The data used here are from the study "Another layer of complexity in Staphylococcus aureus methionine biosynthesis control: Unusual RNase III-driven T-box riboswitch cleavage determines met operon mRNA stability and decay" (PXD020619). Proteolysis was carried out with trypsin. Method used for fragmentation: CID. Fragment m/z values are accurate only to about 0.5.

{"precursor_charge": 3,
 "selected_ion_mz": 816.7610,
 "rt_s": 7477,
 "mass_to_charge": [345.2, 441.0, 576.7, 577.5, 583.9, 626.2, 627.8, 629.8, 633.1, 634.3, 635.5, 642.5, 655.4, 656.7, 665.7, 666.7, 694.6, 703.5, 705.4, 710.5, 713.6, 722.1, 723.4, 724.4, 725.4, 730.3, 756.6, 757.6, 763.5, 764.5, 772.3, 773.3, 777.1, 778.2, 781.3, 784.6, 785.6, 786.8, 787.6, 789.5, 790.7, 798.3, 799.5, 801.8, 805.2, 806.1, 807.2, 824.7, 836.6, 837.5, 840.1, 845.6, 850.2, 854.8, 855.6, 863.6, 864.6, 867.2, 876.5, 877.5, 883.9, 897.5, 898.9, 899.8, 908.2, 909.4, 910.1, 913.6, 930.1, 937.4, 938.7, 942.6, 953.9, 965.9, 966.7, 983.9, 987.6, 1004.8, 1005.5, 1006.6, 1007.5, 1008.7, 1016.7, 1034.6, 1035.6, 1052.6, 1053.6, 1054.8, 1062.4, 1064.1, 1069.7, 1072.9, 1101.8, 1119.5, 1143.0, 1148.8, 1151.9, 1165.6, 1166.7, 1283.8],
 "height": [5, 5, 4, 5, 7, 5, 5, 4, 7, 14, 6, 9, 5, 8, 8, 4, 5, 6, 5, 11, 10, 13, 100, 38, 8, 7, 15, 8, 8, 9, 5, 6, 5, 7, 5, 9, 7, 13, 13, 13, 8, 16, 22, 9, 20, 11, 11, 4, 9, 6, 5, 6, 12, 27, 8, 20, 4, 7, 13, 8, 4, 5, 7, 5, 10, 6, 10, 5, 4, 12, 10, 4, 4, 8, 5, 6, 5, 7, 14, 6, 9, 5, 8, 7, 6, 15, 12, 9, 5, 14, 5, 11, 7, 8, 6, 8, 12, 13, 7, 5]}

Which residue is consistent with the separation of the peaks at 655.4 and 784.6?
Spacing 129.2 -> glutamate (E), residue mass 129.0.

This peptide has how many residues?
The peptide has 22 residues.

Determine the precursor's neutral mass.
Neutral mass: 2447.261 Da; formula: (m/z − 1.00728) × 3.

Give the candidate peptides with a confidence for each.
AKQDVIELEGTVLDTLPNAM(ox)FK (firm)

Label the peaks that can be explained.
626.2 -> y5, 723.4 -> y6, 836.6 -> y7, 937.4 -> y8, 1052.6 -> y9, 1165.6 -> y10, 655.4 -> b6, 784.6 -> b7, 1283.8 -> b12, 642.5 -> b12²⁺, 756.6 -> b14²⁺, 863.6 -> b16²⁺, 1151.9 -> b21²⁺, 724.4 -> y6 M+1, 837.5 -> y7 M+1, 1053.6 -> y9 M+1

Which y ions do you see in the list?
y5, y6, y7, y8, y9 and y10.

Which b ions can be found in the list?
b6, b7, b12, b14, b16 and b21.